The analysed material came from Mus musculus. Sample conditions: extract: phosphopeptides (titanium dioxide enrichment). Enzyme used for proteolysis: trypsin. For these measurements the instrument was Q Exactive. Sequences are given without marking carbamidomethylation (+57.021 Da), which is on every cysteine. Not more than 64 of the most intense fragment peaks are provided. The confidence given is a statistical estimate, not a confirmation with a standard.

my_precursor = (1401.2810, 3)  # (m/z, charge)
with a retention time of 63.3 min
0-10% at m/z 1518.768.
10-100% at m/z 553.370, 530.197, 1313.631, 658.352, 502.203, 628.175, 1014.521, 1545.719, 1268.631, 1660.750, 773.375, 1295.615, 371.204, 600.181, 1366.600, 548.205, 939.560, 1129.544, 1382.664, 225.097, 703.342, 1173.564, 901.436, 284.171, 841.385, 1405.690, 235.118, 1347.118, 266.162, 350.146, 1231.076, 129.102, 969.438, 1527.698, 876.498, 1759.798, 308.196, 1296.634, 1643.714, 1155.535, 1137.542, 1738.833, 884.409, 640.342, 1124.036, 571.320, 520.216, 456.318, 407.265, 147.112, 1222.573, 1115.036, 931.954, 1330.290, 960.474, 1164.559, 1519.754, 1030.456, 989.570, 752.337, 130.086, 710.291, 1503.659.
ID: [Gln->pyro-Glu]-QS[Phospho]PDHPTLGASVLHITENGPTEVDYS[Phospho]PSDIQDSSLSHK
Chance of being right: 0.98
Alternative assignments: none close
PTMs: cyclisation to pyroglutamate on the N-terminus, phosphorylation on S2 and phosphorylation on S26 | Elemental formula: C173H267N47O71P2 | Mass error: +0.2 ppm | Intensity explained: 70% | From protein: Microtubule-associated protein 1B (Map1b, P14873) | Protein positions: 1661-1698 | Observed mass: 4200.821 Da | Residues whose order the peaks leave open: Q1-H5, P6-L13, I15-S26, P27-S28, S34-L35
Fragment annotation: 129.102 = y1-H2O; 130.086 = y1-NH3; 147.112 = y1; 225.097 = int(SH); 235.118 = int(HP); 266.162 = y2-H2O; 284.171 = y2; 350.146 = int(PDH); 371.204 = y3; 530.197 = b5-H3PO4; 571.320 = y5; 600.181 = a5; 628.175 = b5; 640.342 = y6-H2O; 658.352 = y6; 703.342 = b14-H3PO4^2; 752.337 = b14^2; 773.375 = y7; 841.385 = b8-H3PO4; 884.409 = y8-NH3; 901.436 = y8; 931.954 = b18-H3PO4^2; 960.474 = b19-H3PO4^2; 969.438 = b10-H3PO4; 1014.521 = y9; 1124.036 = b22-H3PO4^2; 1129.544 = y10; 1155.535 = b12-H3PO4; 1173.564 = b23-H3PO4^2; 1231.076 = b24-H3PO4^2; 1268.631 = b13-H3PO4; 1295.615 = y12-H2O; 1313.631 = y12; 1366.600 = b13; 1382.664 = y13-H3PO4; 1405.690 = b14-H3PO4; 1503.659 = b14; 1518.768 = b15-H3PO4; 1545.719 = y14-H3PO4; 1660.750 = y15-H3PO4; 1738.833 = y33-H3PO4^2; 1759.798 = y16-H3PO4